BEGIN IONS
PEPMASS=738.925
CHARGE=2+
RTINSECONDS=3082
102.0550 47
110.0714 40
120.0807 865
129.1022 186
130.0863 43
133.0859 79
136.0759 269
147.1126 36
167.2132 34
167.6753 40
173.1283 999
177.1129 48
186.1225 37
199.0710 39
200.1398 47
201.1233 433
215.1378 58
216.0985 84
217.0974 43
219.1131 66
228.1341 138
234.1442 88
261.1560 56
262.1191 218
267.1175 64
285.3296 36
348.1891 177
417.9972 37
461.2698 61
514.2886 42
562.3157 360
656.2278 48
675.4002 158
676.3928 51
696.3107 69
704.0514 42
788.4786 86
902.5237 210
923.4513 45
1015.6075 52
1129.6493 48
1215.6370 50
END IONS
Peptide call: TVFNLNLITLNSK
Reliability: high, 99%
Modified residues: none; Calculated mass: 1475.8348 Da; Bonds covered: 11 of 12; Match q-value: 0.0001; Protein match: Tol-Pal system protein TolB (tolB, O25751); Position in protein: 345-357; Species: Helicobacter pylori; Precursor neutral mass: 1475.835 Da
Labelled peaks:
- F immonium, 120.08
- y1-H2O, 129.10
- y1-NH3, 130.09
- y1, 147.11
- a2, 173.13
- internal-NL-CO, 200.14
- b2, 201.12
- internal-IT, 215.14
- internal-NL, 228.13
- y2, 234.14
- internal-FN, 262.12
- b3, 348.19
- y4, 461.27
- y5, 562.32
- y6, 675.40
- y7, 788.48
- y8, 902.52
- y9, 1015.61
- b10, 1129.65

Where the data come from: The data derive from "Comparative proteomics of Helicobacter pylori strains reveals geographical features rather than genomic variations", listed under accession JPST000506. Peptides were produced with trypsin as the protease.